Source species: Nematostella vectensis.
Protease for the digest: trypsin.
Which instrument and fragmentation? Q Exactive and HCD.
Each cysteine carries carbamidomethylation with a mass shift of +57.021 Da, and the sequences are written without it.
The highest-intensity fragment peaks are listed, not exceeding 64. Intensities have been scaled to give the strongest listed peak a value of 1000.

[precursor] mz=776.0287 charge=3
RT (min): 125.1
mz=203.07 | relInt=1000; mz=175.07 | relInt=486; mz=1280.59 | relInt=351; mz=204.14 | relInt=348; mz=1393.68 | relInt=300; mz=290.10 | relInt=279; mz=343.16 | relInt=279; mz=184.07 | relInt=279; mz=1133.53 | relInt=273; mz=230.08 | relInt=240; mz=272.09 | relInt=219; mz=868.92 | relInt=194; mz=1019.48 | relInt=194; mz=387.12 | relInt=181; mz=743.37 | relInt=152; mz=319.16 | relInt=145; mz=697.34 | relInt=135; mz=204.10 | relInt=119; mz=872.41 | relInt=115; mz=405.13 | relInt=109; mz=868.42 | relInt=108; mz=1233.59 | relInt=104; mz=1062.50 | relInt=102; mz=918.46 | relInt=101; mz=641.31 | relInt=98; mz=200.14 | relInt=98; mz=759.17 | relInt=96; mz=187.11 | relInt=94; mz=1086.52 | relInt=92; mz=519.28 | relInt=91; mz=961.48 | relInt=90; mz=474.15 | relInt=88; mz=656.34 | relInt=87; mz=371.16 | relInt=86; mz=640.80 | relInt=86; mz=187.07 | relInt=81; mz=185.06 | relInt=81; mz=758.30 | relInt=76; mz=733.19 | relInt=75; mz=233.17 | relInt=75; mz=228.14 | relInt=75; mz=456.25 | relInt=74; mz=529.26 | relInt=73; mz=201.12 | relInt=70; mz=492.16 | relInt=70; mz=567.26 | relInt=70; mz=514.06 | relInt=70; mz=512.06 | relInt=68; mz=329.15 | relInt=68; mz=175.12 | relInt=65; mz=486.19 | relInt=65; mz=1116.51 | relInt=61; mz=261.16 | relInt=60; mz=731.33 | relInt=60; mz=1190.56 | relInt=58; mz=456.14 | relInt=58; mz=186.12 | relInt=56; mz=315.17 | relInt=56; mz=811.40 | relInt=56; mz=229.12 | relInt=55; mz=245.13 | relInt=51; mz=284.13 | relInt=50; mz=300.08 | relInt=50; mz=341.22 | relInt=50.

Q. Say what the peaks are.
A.
m/z 204.14: y2 +GK
m/z 319.16: y3 +D
m/z 519.28: y5 +SL
m/z 656.34: y6 +H
m/z 743.37: y7 +S
m/z 872.41: y8 +E
m/z 1019.48: y9 +F
m/z 1133.53: y10 +N
m/z 567.26: y10++
m/z 1280.59: y11 +F
m/z 640.80: y11++
m/z 1393.68: y12 +L
m/z 697.34: y12++
m/z 868.42: y15++ +DNI
m/z 961.48: y17++ +SV
m/z 1062.50: y19++ +SD
m/z 203.07: b2 +SD
m/z 290.10: b3 +S
m/z 405.13: b4 +D
m/z 492.16: b5 +S
m/z 186.12: y2-H2O
m/z 187.11: y2-NH3
m/z 185.06: b2-H2O
m/z 272.09: b3-H2O
m/z 387.12: b4-H2O
m/z 474.15: b5-H2O
m/z 175.07: a2
m/z 200.14: internal NI-CO
m/z 201.12: internal SL
m/z 228.14: internal NI
m/z 229.12: internal LD
m/z 230.08: internal DN
m/z 233.17: internal LF-CO
m/z 261.16: internal LF
m/z 329.15: internal VDN
m/z 341.22: internal NIL
m/z 343.16: internal DNI
m/z 456.25: internal DNIL
m/z 641.31: y11++ isotope
m/z 868.92: y15++ isotope

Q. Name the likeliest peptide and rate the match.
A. SDSDSVDNILFNFESHSLDGK
Assignment confidence: high, 99%

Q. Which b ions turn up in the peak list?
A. b2, b3, b4 and b5.

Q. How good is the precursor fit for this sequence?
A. The mass error is +10.6 ppm, as the calculated m/z is 776.0205.